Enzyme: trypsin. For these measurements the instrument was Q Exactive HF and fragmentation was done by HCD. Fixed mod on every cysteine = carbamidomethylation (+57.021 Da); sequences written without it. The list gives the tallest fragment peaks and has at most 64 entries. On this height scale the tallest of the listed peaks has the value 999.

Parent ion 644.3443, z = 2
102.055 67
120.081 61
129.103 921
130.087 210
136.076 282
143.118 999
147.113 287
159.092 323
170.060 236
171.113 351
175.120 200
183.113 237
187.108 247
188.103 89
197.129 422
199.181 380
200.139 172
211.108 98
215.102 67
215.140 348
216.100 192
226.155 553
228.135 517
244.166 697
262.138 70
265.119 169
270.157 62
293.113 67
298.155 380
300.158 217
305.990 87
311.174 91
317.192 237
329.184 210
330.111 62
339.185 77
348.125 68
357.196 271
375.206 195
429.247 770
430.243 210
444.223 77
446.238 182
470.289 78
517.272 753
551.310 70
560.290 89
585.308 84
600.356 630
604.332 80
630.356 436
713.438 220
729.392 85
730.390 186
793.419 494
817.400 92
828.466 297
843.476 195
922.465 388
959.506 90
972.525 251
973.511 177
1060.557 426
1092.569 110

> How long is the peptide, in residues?
It contains 11 residues.

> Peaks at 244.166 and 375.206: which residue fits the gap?
The two peaks differ by 131.040; this matches methionine (M), residue mass 131.040.

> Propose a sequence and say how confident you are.
LNTMDIPKMPK
Est. probability: 99%

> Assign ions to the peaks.
y1-H2O (129.103) | y1-NH3 (130.087) | y1 (147.113) | a2 (200.139) | b2-NH3 (211.108) | y2-H2O (226.155) | b2 (228.135) | y2 (244.166) | b3-H2O (311.174) | b3 (329.184) | internal-TMD-H2O (330.111) | internal-TMD (348.125) | y3-H2O (357.196) | y3 (375.206) | y5 (600.356) | y6 (713.438) | y7 (828.466) | y8 (959.506) | y9 (1060.557)

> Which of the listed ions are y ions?
y1, y2, y3, y5, y6, y7, y8 and y9.

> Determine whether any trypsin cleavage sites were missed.
1 (after K8).